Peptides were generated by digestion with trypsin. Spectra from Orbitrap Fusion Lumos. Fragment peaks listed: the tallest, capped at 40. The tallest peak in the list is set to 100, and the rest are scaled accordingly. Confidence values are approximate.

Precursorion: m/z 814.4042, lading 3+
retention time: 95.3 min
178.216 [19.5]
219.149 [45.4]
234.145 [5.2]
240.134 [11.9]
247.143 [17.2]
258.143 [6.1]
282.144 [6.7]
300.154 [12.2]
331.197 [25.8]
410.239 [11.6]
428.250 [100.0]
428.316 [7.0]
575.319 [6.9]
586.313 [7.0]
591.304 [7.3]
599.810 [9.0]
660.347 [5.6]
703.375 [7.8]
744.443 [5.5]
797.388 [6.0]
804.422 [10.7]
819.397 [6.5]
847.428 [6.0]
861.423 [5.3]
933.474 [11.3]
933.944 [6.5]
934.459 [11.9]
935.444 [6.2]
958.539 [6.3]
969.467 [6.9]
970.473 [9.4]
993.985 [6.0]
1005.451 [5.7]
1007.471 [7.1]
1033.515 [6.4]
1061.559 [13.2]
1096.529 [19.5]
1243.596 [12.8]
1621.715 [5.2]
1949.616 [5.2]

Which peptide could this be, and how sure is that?
FVEKEDLLSHFYETGAFPPSK, probability 99%

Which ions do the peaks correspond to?
428.250 y4; 219.149 a2; 331.197 y3; 1096.529 y10; 247.143 b2; 1061.559 b9; 1243.596 y11; 240.134 internal-EK-18; 410.239 y4-18; 933.474 y9; 804.422 y8; 599.810 b10^2+; 703.375 y7; 591.304 b10-17^2+; 1007.471 b17^2+; 575.319 y5; 969.467 y17^2+; 282.144 internal-PPS; 933.944 b16^2+; 819.397 b13^2+; 1033.515 y18^2+; 258.143 internal-EK; 847.428 y15^2+; 861.423 b7; 234.145 y2